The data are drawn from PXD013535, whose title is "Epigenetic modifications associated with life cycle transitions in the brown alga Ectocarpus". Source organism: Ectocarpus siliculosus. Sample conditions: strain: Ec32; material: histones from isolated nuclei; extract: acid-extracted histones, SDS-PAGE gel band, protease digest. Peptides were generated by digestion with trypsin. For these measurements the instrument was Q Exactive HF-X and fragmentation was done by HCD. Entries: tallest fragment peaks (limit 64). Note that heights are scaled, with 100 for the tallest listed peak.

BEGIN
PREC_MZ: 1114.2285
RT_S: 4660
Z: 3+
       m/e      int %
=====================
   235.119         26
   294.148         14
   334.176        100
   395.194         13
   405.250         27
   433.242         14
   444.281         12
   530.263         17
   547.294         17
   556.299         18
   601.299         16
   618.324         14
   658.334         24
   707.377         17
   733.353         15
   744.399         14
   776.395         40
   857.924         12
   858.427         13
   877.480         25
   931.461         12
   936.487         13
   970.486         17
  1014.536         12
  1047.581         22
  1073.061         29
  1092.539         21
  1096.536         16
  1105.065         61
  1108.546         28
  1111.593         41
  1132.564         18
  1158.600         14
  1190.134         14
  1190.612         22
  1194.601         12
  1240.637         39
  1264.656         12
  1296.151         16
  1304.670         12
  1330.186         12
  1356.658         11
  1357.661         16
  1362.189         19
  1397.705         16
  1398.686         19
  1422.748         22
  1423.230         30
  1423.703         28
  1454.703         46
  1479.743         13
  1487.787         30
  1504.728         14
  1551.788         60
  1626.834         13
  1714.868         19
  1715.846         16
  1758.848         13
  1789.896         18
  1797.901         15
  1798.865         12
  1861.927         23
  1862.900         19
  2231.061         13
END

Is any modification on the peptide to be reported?
Yes, the peptide has oxidation on M29.

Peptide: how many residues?
The peptide has 30 residues.

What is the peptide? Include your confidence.
1. YGLVNADQTGLPHIFYPVDEPHGIIQATM[Oxidation]K [firm]

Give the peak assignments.
y2+: 294.15
y3+: 395.19
y6+: 707.38
y8+: 877.48
y9+: 1014.54
y10+: 1111.59
y10++: 556.30
y11+: 1240.64
y13+: 1454.70
y14+: 1551.79
y14++: 776.40
y15+: 1714.87
y15++: 857.92
y16+: 1861.93
y16++: 931.46
y19++: 1105.07
y21++: 1190.13
y23++: 1304.67
y24++: 1362.19
y25++: 1397.71
b3+: 334.18
b4+: 433.24
b5+: 547.29
b6+: 618.32
b7+: 733.35
b11+: 1132.56
b14+: 1479.74
b15+: 1626.83
b16+: 1789.90
y14-CH4SO+: 1487.79
y14-CH4SO++: 744.40
y19-CH4SO++: 1073.06
y19-NH3++: 1096.54
y23-NH3++: 1296.15
y24-CH4SO++: 1330.19
b5-NH3+: 530.26
b6-NH3+: 601.30
a4+: 405.25
parent-NH3+++: 1108.55
internal PH: 235.12
internal PHIFY: 658.33
y15++ M+1: 858.43